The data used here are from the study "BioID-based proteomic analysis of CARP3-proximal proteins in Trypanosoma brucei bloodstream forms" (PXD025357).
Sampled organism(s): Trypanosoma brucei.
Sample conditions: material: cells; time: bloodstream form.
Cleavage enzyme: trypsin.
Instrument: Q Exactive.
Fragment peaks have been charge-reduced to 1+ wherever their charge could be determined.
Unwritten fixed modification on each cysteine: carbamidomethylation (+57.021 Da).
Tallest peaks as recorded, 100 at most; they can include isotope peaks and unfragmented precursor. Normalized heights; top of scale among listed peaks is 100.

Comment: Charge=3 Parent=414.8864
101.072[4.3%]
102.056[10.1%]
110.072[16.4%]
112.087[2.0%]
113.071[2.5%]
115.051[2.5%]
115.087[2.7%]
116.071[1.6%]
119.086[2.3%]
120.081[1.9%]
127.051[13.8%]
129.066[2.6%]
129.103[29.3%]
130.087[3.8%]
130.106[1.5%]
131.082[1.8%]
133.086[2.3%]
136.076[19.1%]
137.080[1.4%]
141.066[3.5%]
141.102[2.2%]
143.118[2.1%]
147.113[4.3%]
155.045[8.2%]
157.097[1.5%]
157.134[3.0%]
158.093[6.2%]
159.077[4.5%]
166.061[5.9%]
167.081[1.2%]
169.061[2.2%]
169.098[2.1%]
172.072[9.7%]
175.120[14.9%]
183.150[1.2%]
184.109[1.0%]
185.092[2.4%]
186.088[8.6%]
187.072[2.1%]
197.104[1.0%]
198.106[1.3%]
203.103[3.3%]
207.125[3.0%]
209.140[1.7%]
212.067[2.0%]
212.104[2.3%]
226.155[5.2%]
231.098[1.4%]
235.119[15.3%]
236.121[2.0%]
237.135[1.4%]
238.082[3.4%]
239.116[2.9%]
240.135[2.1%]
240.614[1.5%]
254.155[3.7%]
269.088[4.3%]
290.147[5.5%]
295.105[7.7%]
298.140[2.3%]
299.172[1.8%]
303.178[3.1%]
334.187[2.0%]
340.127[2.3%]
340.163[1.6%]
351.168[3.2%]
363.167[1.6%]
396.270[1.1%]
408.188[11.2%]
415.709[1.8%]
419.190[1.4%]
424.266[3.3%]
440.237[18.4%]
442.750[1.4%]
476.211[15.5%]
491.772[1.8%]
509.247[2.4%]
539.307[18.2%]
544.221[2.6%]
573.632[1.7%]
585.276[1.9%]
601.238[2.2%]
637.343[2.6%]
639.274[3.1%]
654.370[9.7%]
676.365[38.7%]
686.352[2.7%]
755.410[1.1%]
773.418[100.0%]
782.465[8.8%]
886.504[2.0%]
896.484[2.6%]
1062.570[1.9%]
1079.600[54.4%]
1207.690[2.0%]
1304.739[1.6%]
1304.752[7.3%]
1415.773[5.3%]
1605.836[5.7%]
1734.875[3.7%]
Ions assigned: 175.120 (y1 +R); 303.178 (y2 +Q); 440.237 (y3 +H); 539.307 (y4 +V); 676.365 (y5 +H); 773.418 (y6 +P); 886.504 (y7 +I); 172.072 (b2 +GN); 158.093 (y1-NH3); 155.045 (b2-NH3); 269.088 (b3-NH3); 340.127 (b4-NH3); 299.172 (int. NAI); 334.187 (int. PHV); 101.072 (immonium Q); 110.072 (immonium H); 112.087 (immonium R-NH3)
Possible identities:
- GNNAIPHVHQR - almost certain
PTMs: none
Theoretical neutral mass: 1241.6378 Da
Error: -0.3 ppm
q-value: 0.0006
Measured neutral mass: 1241.637 Da